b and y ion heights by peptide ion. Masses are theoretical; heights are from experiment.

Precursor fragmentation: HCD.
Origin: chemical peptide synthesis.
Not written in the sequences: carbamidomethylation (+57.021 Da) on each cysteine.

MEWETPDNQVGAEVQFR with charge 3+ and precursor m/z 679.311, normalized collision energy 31
175.119 <430>(y1) 261.090 <158>(b2) 322.187 <201>(y2) 339.682 <12>(y5 2+) 447.170 <48>(b3)
450.246 <117>(y3) 574.296 <28>(y10 2+) 576.212 <119>(b4) 677.260 <148>(b5) 678.357 <117>(y5)
749.394 <74>(y6) 795.381 <10>(y14 2+) 806.416 <999>(y7) 888.421 <30>(y15 2+) 889.340 <6>(b7)
905.484 <132>(y8) 1003.383 <14>(b8) 1131.441 <82>(b9) 1147.585 <3>(y10)

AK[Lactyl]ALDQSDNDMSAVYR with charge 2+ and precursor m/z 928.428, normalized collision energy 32
175.119 <176>(y1) 272.160 <811>(b2) 338.182 <241>(y2) 343.198 <999>(b3) 437.251 <111>(y3)
456.282 <89>(b4) 508.288 <96>(y4) 571.309 <62>(b5) 595.320 <119>(y5) 643.278 <6>(y11 2+)
699.367 <17>(b6) 726.360 <178>(y6) 757.333 <3>(y13 2+) 786.399 <8>(b7) 841.372 <52>(b15 2+)
841.387 <52>(y7) 892.910 <4>(y15 2+) 901.426 <7>(b8) 955.430 <141>(y8) 1015.469 <3>(b9)
1070.457 <149>(y9) 1130.496 <7>(b10) 1157.489 <332>(y10) 1285.548 <144>(y11) 1400.575 <294>(y12)
1513.659 <174>(y13) 1584.696 <216>(y14)

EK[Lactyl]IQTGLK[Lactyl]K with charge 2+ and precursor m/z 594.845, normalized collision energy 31
147.113 <823>(y1) 309.695 <43>(y5 2+) 330.166 <845>(b2) 347.229 <648>(y2) 365.193 <297>(b6 2+)
430.266 <109>(y7 2+) 443.250 <303>(b3) 460.313 <82>(y3) 517.334 <953>(y4) 530.324 <51>(y8 2+)
618.382 <818>(y5) 746.441 <916>(y6) 859.525 <999>(y7) 1059.641 <72>(y8)

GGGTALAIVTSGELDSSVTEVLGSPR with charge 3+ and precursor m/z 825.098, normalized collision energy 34
172.072 <73>(b3) 175.119 <999>(y1) 272.172 <763>(y2) 344.156 <155>(b5) 359.204 <317>(y3)
416.225 <963>(y4) 457.241 <154>(b6) 528.278 <222>(b7) 529.309 <636>(y5) 628.378 <280>(y6)
641.362 <183>(b8) 740.430 <137>(b9) 757.420 <328>(y7) 841.478 <94>(b10) 858.468 <754>(y8)
957.536 <172>(y9) 1044.568 <240>(y10) 1114.574 <165>(b13) 1131.600 <669>(y11) 1246.627 <208>(y12)
1359.711 <155>(y13)

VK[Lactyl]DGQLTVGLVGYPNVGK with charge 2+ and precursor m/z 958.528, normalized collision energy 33
147.113 <95>(y1) 204.134 <88>(y2) 300.192 <306>(b2) 303.203 <107>(y3) 415.219 <112>(b3)
417.246 <42>(y4) 514.298 <999>(y5) 600.299 <66>(b5) 677.362 <83>(y6) 713.383 <53>(b6)
734.383 <318>(y7) 833.452 <151>(y8) 946.536 <50>(y9) 1003.557 <358>(y10) 1102.625 <136>(y11)
1203.673 <186>(y12) 1316.757 <101>(y13) 1501.837 <34>(y15) 1616.864 <48>(y16)

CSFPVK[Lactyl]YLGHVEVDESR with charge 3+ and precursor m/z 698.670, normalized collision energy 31
175.119 <474>(y1) 262.151 <582>(y2) 391.194 <455>(y3) 477.723 <20>(b7 2+) 485.733 <85>(y8 2+)
492.191 <25>(b4) 506.221 <206>(y4) 562.776 <245>(b9 2+) 570.786 <215>(y10 2+) 605.289 <150>(y5)
652.318 <422>(y11 2+) 680.840 <422>(b11 2+) 734.332 <595>(y6) 752.376 <966>(y12 2+) 794.895 <22>(b13 2+)
801.910 <373>(y13 2+) 833.400 <348>(y7) 850.436 <999>(y14 2+) 923.970 <281>(y15 2+) 967.486 <77>(y16 2+)
970.459 <314>(y8) 1027.480 <996>(y9) 1067.523 <61>(b8) 1140.564 <624>(y10) 1261.603 <40>(b10)
1303.628 <427>(y11) 1360.672 <427>(b11) 1503.744 <48>(y12)

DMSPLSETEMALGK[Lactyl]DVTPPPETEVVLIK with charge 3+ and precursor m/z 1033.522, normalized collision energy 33
147.113 <96>(y1) 187.144 <27>(y3 2+) 247.075 <99>(b2) 260.197 <67>(y2) 286.213 <12>(y5 2+)
334.107 <61>(b3) 373.281 <40>(y3) 431.159 <31>(b4) 472.349 <39>(y4) 514.305 <91>(y9 2+)
544.244 <21>(b5) 562.832 <394>(y10 2+) 571.418 <34>(y5) 611.358 <486>(y11 2+) 631.276 <13>(b6)
661.882 <28>(y12 2+) 700.460 <21>(y6) 760.318 <26>(b7) 801.508 <46>(y7) 861.366 <30>(b8)
930.551 <18>(y8) 990.408 <46>(b9) 1027.603 <210>(y9) 1121.449 <54>(b10) 1124.656 <331>(y10)
1192.486 <71>(b11) 1221.709 <999>(y11) 1305.570 <34>(b12) 1322.757 <213>(y12) 1421.825 <36>(y13)
1536.852 <35>(y14)

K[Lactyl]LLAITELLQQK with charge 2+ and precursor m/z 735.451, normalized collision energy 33
147.113 <169>(y1) 275.171 <140>(y2) 314.207 <828>(b2) 403.230 <186>(y3) 427.292 <798>(b3)
498.329 <305>(b4) 516.314 <274>(y4) 629.398 <243>(y5) 758.441 <160>(y6) 841.503 <58>(b7)
859.488 <722>(y7) 972.572 <528>(y8) 1043.609 <683>(y9) 1156.694 <999>(y10) 1269.778 <131>(y11)

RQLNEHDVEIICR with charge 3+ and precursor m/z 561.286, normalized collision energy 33
175.119 <401>(y1) 335.150 <377>(y2) 389.701 <92>(b6 2+) 447.215 <470>(b7 2+) 448.234 <571>(y3)
521.261 <155>(y8 2+) 561.318 <999>(y4) 641.337 <64>(b5) 690.360 <431>(y5) 789.429 <503>(y6)
904.456 <525>(y7) 1041.515 <500>(y8) 1121.533 <48>(b9)